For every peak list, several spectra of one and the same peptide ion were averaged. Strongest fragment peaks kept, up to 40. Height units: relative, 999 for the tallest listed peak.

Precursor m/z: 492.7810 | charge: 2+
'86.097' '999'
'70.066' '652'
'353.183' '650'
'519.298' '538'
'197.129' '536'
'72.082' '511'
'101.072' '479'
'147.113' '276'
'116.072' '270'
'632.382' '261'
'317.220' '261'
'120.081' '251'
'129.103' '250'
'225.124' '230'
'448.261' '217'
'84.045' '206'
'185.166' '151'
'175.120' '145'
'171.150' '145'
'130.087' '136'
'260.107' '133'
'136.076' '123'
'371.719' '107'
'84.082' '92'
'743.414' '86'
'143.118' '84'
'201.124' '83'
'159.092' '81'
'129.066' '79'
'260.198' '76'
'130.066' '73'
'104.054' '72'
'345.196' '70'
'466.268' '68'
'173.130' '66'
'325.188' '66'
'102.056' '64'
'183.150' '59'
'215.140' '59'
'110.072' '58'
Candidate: Q(-17.03)LQIAMGLK, probability 0.99
Mods: cyclisation to pyroglutamate on Q1 | Molecular formula: C44H77N11O12S | Matched intensity: 64%
Explained peaks: a1 = 84.045 | imm K-NH3 = 84.082 | imm L/I = 86.097 | imm Q = 101.072 | imm M = 104.054 | y1-H2O = 129.103 | y1-NH3 = 130.087 | y1 = 147.113 | a2 = 197.129 | b2 = 225.124 | AMG internal = 260.107 | y2 = 260.198 | y3 = 317.220 | a3 = 325.188 | b3 = 353.183 | y4 = 448.261 | b4 = 466.268 | y5 = 519.298 | y6 = 632.382 | y7-NH3 = 743.414

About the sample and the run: The sample derives from Escherichia coli. The method of fragmentation was HCD.